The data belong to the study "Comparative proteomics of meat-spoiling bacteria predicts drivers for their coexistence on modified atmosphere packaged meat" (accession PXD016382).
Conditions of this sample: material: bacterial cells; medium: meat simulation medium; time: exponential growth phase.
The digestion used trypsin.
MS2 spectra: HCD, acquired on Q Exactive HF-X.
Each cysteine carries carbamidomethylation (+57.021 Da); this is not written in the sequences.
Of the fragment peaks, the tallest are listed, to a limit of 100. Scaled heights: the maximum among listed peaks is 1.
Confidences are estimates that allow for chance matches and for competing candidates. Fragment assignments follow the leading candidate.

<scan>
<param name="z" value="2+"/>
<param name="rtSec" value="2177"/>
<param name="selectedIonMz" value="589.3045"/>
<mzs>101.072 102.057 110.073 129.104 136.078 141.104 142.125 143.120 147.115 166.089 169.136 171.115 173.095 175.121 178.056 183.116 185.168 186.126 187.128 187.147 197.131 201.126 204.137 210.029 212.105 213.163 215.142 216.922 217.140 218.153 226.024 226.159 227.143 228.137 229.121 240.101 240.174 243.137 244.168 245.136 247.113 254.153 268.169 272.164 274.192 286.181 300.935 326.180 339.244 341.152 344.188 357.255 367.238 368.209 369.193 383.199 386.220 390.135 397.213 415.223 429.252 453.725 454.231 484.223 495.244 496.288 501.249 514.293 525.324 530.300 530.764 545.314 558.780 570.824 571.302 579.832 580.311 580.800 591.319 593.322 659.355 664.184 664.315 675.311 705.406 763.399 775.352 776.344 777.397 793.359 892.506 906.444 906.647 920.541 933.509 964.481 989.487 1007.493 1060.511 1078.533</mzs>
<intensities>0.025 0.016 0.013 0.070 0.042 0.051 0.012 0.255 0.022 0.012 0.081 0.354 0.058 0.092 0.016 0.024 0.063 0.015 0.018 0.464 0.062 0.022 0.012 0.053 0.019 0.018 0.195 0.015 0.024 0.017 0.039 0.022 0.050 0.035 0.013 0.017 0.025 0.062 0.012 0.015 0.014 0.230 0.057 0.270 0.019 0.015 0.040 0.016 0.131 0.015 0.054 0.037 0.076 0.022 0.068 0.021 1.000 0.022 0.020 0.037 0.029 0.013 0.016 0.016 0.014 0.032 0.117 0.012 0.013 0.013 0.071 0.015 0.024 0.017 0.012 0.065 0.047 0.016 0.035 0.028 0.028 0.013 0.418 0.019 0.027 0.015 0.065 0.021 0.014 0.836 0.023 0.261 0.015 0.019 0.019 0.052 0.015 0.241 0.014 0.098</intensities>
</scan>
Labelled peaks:
y1 +R: 175.121
y3 +PN: 386.220
y4 +D: 501.249
y5 +Y: 664.315
y6 +E: 793.359
y7 +I: 906.444
y7 2+: 453.725
y8 +T: 1007.493
y9 +A: 1078.533
b2 +VA: 171.115
b3 +T: 272.164
b5 +IE: 514.293
y3-H2O: 368.209
y3-NH3: 369.193
y4-NH3: 484.223
y6-H2O: 775.352
y8-H2O: 989.487
y8-H2O 2+: 495.244
y9-H2O: 1060.511
y9-H2O 2+: 530.764
b3-H2O: 254.153
b4-H2O: 367.238
b5-H2O: 496.288
b6-H2O: 659.355
a2: 143.120
a3: 244.168
int(AT): 173.095
int(TI-CO): 187.147
int(TI-H2O): 197.131
int(PN): 212.105
int(TI): 215.142
int(IE): 243.137
int(ATI-H2O): 268.169
int(ATI): 286.181
int(TIE): 344.188
int(ATIE): 415.223
imm. E: 102.057
imm. Y: 136.078
Top candidate: VATIEYDPNR
Confidence: very strong, 99%
Chemical formula: C51H80N14O18 | Theoretical neutral mass: 1176.5775 Da | Mass error: +14.4 ppm | Cleavages seen: 8 of 9 | From protein: Large ribosomal subunit protein uL2 (rplB, A0A1D2JV97) | Protein positions: 78-87 | Species: Brochothrix thermosphacta